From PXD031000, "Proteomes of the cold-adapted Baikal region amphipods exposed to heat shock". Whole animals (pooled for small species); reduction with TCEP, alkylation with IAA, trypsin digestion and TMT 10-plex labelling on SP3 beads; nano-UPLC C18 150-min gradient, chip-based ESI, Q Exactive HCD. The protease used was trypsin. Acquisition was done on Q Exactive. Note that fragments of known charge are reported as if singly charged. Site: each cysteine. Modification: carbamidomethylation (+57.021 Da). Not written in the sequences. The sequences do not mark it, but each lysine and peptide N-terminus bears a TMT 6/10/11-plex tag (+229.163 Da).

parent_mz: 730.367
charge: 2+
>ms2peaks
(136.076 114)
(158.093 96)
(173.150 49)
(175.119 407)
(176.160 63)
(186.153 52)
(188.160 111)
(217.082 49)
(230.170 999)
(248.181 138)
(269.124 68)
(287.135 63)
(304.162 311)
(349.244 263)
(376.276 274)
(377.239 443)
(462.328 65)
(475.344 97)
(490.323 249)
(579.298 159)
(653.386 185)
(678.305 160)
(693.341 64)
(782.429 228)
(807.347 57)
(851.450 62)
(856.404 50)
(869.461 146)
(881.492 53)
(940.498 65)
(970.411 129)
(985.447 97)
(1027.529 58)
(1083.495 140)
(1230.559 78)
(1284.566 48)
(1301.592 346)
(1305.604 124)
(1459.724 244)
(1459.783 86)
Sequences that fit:
  FLYESASEER 0.99
Elemental formula: C62[13C]4H99N14[15N]O22; Share of listed intensity explained: 70%; Cleavages seen: 9 of 9
Matched peaks:
230.17: tag ion
377.24: b1
175.12: y1
304.16: y2
349.24: a1
490.32: b2
1459.72: parent
782.43: b4
653.39: b3
678.31: y6
869.46: b5
1083.50: y9
970.41: y8
136.08: imm(Y)
158.09: y1-NH3
940.50: b6
462.33: a2
287.14: y2-NH3
851.45: b5-H2O
1027.53: b7
807.35: y7
217.08: ES internal